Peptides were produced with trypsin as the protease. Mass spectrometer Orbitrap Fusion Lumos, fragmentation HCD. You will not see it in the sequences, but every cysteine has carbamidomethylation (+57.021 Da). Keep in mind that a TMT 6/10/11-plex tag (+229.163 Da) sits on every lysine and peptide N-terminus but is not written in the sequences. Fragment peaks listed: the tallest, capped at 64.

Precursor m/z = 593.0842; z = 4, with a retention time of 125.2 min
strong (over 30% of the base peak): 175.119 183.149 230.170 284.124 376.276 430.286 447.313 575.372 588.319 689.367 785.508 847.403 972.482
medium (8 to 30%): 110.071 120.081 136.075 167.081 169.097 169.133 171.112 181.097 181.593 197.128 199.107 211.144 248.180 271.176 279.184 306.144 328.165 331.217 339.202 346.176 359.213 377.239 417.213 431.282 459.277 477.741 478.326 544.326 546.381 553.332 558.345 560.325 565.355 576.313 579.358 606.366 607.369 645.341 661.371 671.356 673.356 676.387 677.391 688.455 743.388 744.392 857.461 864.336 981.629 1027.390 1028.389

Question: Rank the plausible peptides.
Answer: TGAETPADPTFAPVPIQAK [99%]

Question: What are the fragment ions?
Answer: 376.276: y1; 447.313: y2; 575.372: y3; 688.455: y4; 785.508: y5; 981.629: y7; 331.217: b1; 459.277: b3; 588.319: b4; 689.367: b5; 857.461: b7; 972.482: b8; 430.286: y2-17; 558.345: y3-17; 671.356: b5-18; 431.282: a3; 560.325: a4; 661.371: a5; 169.097: internal PA; 169.133: internal PV-28; 171.112: internal TP-28; 181.097: internal TP-18; 183.149: internal PI-28; 197.128: internal PV; 199.107: internal TP; 211.144: internal PI; 284.124: internal PAD; 328.165: internal PTF-18; 339.202: internal PIQ; 346.176: internal PTF; 417.213: internal PTFA; 120.081: F immonium; 230.170: tag ion